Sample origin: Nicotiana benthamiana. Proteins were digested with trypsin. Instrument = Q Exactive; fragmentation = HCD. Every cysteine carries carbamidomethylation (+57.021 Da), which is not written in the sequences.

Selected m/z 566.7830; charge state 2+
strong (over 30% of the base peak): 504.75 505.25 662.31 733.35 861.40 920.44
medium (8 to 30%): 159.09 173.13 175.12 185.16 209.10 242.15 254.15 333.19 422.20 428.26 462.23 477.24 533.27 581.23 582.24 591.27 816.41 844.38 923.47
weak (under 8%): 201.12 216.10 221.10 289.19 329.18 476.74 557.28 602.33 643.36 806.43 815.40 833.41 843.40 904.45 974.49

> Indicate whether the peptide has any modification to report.
No reportable modification.

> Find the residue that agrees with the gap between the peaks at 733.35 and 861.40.
Gap: 128.05 | Match: glutamine (Q) | Residue mass: 128.06

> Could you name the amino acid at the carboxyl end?
Arginine, i.e. R.

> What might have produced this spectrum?
ASLQAAEETGR - confident, 99%

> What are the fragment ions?
175.12 y1 | 333.19 y3 | 462.23 y4 | 591.27 y5 | 662.31 y6 | 733.35 y7 | 861.40 y8 | 974.49 y9 | 843.40 y8-H2O | 844.38 y8-NH3 | 422.20 y8-H2O++ | 254.15 b3-H2O | 173.13 int SL-CO | 201.12 int SL | 242.15 int LQ | 329.18 int SLQ

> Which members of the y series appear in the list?
y1, y3, y4, y5, y6, y7, y8 and y9.

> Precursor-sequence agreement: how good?
Theoretical m/z 566.7833; mass error -0.5 ppm.

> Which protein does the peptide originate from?
Protein arginine N-methyltransferase (LOC104235380, A0A1U7X981, Nicotiana sylvestris), residues 394 to 404 (not unique: other genes encoding it, 2).